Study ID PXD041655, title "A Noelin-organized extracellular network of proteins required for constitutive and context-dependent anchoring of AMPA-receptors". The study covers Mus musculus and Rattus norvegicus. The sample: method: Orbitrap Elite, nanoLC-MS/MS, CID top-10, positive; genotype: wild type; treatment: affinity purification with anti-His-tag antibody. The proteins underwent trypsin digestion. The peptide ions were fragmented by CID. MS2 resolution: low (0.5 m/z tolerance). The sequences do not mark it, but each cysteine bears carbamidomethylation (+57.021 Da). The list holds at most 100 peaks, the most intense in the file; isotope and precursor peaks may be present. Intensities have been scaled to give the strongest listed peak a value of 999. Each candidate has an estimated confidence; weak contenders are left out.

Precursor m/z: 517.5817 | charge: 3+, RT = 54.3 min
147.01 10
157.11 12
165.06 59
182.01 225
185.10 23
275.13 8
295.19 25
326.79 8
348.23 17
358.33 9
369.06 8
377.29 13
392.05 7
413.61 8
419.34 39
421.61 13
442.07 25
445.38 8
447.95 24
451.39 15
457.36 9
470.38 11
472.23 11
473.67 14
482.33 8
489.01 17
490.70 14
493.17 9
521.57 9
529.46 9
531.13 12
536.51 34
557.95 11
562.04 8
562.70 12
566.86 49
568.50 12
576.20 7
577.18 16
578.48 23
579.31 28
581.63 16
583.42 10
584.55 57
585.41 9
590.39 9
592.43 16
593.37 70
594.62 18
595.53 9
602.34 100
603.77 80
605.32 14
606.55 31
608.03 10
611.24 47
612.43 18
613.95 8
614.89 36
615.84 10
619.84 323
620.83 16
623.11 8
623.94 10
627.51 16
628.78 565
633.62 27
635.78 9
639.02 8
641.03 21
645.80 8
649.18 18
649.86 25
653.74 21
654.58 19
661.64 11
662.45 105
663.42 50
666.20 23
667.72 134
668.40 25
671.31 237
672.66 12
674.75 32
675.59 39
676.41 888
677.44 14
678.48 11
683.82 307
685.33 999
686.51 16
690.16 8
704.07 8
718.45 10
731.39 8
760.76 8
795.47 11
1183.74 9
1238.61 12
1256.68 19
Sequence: ALYAWNNGHQTLY (99%)
Formula: C72H99N19O20
Mass error: -5.2 ppm
Bonds covered: 6 of 12
Termini: one end was not made by the enzyme
Residues whose order the peaks leave open: A1-L2, W5-Q10
Explained peaks:
- 182.01: y1
- 185.10: b2
- 295.19: y2
- 419.34: b4
- 566.86: y9^2+
- 578.48: b10^2+
- 593.37: y10-H2O^2+
- 602.34: y10^2+
- 619.84: b11-H2O^2+
- 628.78: b11^2+
- 676.41: b12-H2O^2+
- 683.82: y11^2+
- 685.33: b12^2+